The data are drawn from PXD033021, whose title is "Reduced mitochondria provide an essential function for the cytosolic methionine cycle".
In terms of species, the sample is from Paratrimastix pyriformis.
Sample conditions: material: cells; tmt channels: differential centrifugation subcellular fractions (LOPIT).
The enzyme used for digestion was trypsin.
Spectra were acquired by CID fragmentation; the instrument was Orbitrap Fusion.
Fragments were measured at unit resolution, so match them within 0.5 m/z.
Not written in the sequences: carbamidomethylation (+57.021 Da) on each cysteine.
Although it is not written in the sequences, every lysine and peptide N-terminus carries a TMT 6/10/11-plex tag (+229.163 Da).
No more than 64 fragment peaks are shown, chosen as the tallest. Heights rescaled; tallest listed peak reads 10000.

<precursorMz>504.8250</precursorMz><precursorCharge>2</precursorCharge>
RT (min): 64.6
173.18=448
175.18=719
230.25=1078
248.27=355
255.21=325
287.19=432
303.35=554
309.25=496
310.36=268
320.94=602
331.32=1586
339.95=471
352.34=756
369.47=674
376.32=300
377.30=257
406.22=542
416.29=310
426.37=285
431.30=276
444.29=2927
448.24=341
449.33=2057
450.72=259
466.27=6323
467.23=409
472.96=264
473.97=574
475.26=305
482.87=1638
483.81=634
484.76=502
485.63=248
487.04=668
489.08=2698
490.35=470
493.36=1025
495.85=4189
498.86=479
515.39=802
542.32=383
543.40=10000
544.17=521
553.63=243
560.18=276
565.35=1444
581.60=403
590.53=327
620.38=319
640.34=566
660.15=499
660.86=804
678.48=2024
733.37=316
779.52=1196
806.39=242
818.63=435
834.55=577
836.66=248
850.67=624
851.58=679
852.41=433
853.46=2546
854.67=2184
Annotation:
* 175.18 = y1 +R
* 466.27 = y4 +PPP
* 565.35 = y5 +V
* 678.48 = y6 +L
* 331.32 = b1 +T
* 444.29 = b2 +L
* 543.40 = b3 +V
* 834.55 = b6 +PPP
* 255.21 = y2-NH3
* 449.33 = y4-NH3
* 426.37 = b2-H2O
* 303.35 = a1
* 416.29 = a2
* 515.39 = a3
* 495.85 = p-H2O++
* 467.23 = y4 13C
Match: TLVPPPR
Certainty: 99%
Also possible: none in contention
Mods: only the fixed ones
Mass error: +2.4 ppm
Intensity explained: 53%
Bond coverage: 4 of 6
Protein match: U3 small nucleolar RNA-associated protein 21 (PAPYR_10225, A0ABQ8U6E8)
Species: Paratrimastix pyriformis
Residues the ladder does not order: none